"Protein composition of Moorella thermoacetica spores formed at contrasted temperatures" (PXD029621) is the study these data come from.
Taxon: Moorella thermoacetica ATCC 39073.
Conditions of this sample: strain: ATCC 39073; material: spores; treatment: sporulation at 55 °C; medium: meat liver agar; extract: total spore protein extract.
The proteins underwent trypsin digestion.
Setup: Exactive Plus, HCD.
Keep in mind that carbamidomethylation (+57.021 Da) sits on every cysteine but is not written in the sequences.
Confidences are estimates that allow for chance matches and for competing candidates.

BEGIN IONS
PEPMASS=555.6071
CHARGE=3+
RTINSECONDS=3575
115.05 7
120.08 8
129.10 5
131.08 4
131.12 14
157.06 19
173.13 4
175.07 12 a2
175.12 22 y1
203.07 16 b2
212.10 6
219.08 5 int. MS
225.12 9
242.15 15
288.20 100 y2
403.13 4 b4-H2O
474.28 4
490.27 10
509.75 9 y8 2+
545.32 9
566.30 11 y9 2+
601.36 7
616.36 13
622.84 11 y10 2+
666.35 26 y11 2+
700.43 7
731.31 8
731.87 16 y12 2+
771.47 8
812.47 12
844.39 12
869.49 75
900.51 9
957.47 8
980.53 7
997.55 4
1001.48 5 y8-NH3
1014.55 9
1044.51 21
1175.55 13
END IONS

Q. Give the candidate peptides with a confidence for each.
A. SDMSLIGTWRDDIR (0.99)

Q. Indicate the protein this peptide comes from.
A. Dissimilatory sulfite reductase alpha subunit (Moth_1601, Q2RI32), residues 267 to 280; the same sequence is also encoded elsewhere (other genes: 1).

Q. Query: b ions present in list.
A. b2.

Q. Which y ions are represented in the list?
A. y1, y2, y8, y9, y10, y11 and y12.